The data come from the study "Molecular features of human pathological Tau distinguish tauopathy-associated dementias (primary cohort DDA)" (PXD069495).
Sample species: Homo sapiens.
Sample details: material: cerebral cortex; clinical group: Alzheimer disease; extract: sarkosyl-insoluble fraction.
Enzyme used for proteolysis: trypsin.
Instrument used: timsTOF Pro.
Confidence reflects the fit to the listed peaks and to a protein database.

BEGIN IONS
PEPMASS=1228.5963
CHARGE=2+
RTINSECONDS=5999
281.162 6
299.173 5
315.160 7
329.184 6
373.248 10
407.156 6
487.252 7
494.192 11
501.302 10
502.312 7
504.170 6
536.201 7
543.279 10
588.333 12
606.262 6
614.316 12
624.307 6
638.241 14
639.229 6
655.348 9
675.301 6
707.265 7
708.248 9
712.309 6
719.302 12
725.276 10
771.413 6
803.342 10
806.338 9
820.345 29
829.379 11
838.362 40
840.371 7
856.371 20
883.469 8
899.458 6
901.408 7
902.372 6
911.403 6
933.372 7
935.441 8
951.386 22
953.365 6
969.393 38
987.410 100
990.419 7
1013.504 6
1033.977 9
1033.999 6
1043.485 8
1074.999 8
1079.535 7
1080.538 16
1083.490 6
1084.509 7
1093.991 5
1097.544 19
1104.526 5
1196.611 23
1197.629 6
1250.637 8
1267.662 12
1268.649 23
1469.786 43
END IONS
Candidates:
#1 SYSSSSGSLMPSLENLDLSQVAAI - 0.60
#2 something else - 0.40
Measured neutral mass: 2455.178 Da
Assigned peaks: internal QVA (299.173) | internal LSQ (329.184) | y4 (373.248) | b4-H2O (407.156) | b5-H2O (494.192) | y5 (501.302) | y6 (588.333) | b7-H2O (638.241) | b8-H2O (725.276) | b9-H2O (838.362) | b9 (856.371) | b10-H2O (969.393) | b10 (987.410) | y12-NH3 (1268.649) | y14 (1469.786)